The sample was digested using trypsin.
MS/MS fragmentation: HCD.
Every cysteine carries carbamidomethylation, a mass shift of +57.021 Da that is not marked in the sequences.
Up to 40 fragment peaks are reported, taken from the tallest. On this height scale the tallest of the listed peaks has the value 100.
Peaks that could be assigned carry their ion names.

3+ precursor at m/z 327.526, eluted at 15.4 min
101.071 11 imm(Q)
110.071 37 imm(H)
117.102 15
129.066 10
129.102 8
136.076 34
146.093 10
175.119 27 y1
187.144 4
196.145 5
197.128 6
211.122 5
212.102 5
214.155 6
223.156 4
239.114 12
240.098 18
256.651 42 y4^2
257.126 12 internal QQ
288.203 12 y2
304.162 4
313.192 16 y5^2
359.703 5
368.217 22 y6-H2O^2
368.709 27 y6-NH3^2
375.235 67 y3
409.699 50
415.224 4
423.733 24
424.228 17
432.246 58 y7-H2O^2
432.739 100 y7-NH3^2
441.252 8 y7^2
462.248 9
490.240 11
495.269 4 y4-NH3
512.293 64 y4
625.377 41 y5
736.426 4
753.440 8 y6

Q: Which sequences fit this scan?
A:
  VQQLHSLR (0.99)

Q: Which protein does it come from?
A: Pleckstrin-2 (PLEK2, Q9NYT0), residues 111 to 118.

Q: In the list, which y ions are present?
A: y1, y2, y3, y4, y5, y6 and y7.